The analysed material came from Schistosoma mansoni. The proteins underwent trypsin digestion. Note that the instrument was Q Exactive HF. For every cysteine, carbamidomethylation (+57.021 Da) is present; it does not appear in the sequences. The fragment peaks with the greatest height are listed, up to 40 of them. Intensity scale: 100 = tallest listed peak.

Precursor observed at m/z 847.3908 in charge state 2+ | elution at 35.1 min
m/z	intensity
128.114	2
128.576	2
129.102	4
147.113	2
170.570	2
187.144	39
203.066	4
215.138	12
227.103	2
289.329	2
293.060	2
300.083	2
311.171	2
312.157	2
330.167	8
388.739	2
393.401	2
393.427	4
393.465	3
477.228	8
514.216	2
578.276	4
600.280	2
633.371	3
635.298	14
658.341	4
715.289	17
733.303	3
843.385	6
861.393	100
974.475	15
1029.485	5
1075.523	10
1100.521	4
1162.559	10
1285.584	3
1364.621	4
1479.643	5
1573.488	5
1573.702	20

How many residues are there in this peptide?
It has 16 residues.

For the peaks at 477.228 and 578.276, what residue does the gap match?
The gap comes to 101.048. The residue that fits is threonine (T), residue mass 101.048.

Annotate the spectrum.
y1: 147.113
y4: 477.228
y5: 578.276
y6: 635.298
y8: 861.393
y9: 974.475
y10: 1075.523
y11: 1162.559
y13: 1364.621
y14: 1479.643
b2: 215.138
b3: 330.167
y1-18: 129.102
y8-18: 843.385
b3-18: 312.157
b5-18: 514.216
a2: 187.144
int(DS): 203.066
int(PE): 227.103

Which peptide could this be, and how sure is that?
{"TLDSDSTLPEGTSQDK": "99%"}

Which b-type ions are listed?
b2 and b3.

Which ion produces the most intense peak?
The peak at m/z 861.393 is y8: the last 8 residues (PEGTSQDK), charge 1+.

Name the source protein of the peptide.
Basement membrane-specific heparan sulfate proteoglycan core protein (A0A5K4F322), residues 1960 to 1975 (other genes whose proteins hold it: 1).

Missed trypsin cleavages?
None.